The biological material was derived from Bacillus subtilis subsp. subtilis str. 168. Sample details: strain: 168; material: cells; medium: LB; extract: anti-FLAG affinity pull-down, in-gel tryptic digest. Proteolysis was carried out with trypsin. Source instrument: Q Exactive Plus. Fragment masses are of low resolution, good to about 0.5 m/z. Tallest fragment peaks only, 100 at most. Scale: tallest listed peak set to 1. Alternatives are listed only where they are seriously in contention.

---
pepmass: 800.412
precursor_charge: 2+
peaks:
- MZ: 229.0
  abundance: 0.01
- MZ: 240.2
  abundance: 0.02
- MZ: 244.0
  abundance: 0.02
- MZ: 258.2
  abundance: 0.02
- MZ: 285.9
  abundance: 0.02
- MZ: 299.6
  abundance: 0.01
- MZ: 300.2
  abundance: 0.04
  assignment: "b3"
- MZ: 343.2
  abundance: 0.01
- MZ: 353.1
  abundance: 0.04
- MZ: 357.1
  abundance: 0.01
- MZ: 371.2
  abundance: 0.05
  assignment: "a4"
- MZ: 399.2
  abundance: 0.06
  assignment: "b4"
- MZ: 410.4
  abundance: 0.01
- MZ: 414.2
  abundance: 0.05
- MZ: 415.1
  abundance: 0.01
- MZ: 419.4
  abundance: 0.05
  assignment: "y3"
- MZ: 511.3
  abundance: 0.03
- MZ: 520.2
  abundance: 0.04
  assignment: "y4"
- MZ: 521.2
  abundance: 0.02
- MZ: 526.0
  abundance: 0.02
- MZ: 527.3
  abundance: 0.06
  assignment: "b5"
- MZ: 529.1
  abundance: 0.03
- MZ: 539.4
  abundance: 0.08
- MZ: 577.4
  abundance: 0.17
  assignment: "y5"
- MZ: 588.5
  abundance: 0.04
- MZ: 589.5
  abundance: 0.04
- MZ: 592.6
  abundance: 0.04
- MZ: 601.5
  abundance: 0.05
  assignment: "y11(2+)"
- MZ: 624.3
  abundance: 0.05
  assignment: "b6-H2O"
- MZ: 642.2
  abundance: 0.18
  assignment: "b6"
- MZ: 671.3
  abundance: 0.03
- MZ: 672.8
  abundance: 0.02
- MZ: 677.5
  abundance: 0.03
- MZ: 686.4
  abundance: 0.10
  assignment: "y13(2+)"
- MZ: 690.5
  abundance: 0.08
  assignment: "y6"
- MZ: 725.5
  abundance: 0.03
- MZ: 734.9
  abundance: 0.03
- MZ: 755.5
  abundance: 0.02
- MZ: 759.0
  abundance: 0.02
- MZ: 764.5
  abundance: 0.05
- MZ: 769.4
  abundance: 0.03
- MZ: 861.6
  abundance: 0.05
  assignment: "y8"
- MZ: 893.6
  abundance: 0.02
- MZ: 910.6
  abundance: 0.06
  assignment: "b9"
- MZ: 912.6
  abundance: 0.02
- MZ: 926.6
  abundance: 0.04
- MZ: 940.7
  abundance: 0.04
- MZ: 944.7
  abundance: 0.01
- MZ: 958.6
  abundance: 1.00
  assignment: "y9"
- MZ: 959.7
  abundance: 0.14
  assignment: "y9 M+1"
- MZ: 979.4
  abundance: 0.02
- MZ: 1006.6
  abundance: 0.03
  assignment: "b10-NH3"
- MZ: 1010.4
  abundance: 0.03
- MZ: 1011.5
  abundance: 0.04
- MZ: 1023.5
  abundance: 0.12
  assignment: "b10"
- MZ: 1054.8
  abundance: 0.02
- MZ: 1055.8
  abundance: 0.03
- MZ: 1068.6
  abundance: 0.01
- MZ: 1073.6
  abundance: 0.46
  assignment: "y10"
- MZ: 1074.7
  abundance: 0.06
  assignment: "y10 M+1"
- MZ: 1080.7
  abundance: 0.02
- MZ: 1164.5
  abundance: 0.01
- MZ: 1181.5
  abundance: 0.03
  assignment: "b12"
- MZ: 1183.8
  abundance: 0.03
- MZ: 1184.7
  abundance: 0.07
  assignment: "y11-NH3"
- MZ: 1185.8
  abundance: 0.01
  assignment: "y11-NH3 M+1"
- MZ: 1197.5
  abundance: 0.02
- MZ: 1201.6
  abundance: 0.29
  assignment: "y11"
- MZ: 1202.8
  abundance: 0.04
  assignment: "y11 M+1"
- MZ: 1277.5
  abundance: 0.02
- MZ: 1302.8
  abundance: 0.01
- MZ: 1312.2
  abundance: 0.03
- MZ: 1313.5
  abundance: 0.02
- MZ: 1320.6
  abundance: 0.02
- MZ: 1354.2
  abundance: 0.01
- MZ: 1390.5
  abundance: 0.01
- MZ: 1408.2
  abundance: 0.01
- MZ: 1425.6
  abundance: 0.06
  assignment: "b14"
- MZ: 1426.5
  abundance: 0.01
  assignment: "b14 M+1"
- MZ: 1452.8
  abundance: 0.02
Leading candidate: IDAVQDPGNLGTMIR
Match probability: 0.99
Modifications: none
Cleavages seen: 11 of 14
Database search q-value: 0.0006
Protein match: 23S rRNA (guanosine(2553)-2'-O)-methyltransferase RlmP (rlmP, P94538)
Organism: Bacillus subtilis
Neutral mass: 1598.809 Da